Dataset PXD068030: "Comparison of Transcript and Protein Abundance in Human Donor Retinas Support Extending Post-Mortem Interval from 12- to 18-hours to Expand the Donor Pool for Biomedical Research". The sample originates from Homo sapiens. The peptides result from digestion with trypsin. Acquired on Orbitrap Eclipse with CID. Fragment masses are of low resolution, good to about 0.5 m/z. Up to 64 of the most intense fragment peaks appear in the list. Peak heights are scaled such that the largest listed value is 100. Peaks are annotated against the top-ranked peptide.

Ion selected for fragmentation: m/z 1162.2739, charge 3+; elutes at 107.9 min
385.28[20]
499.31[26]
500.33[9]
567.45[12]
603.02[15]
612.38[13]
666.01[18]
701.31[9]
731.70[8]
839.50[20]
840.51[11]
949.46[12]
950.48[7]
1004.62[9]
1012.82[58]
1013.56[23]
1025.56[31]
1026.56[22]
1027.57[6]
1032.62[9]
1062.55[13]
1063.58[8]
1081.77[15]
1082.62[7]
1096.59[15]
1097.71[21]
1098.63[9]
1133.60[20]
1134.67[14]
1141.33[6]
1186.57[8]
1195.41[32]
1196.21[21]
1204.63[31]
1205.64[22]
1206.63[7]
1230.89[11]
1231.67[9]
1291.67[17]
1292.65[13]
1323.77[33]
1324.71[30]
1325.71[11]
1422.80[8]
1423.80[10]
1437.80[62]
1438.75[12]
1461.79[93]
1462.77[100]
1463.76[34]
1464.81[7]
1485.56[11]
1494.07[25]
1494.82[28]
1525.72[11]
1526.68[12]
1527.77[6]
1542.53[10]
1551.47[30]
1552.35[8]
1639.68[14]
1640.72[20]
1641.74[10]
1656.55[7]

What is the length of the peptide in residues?
A total of 30 residues.

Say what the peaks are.
385.28 → y(3)
499.31 → y(4)
500.33 → y(4) isotope
567.45 → b(7)^2
603.02 → b(8)^2
612.38 → y(5)
839.50 → y(7)
949.46 → b(5)
1012.82 → y(19)^2
1025.56 → y(9)
1026.56 → y(9) isotope
1062.55 → b(6)
1063.58 → b(6) isotope
1081.77 → b(18)^2
1096.59 → y(10)
1097.71 → y(21)^2
1133.60 → b(7)
1134.67 → b(7) isotope
1141.33 → y(22)^2
1195.41 → b(20)^2
1204.63 → b(8)
1205.64 → b(8) isotope
1230.89 → b(21)^2
1291.67 → b(9)
1292.65 → b(9) isotope
1323.77 → y(12)
1324.71 → y(12) isotope
1422.80 → y(13)
1461.79 → b(11)
1462.77 → b(11) isotope

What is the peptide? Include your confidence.
- [TMTpro]-ITWDELAASGLPSC[Carbamidomethyl]DAAVNLAGENILNPLR | 0.99

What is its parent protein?
Epimerase family protein SDR39U1 (SDR39U1, Q9NRG7), residues 39 to 68.